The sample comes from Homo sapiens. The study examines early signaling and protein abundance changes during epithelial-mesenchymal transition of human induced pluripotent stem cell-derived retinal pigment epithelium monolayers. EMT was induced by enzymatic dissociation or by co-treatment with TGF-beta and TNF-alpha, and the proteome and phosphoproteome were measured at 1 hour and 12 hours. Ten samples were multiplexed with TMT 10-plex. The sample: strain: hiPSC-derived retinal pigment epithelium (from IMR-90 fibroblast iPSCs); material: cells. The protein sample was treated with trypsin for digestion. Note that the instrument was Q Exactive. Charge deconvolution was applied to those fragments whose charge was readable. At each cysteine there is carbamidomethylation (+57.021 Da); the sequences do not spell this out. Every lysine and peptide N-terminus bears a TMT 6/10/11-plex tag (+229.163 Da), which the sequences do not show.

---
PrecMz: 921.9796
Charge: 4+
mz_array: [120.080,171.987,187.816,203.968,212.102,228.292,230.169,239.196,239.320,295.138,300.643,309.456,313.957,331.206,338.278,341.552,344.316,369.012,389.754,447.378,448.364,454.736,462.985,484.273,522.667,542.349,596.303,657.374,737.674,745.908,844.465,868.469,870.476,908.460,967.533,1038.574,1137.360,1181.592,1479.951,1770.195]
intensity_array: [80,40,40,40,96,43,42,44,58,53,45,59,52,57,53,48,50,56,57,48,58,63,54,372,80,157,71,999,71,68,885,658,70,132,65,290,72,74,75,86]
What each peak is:
331.206	y3 +GVR
908.460	y8
454.736	y8++
542.349	b3 +ALQ
657.374	b4 +D
868.469	b6 +PN
967.533	b7 +V
1038.574	b8 +A
844.465	y8-CH4SO
212.102	PN internal
596.303	PIQGEA internal
120.080	imm. F
230.169	intact tag
Proposed peptide: ALQDPNVAAFMVEPIQGEAGVVVPDPGYLM(ox)GVR (confidence 60%)
Observed mass: 3683.889 Da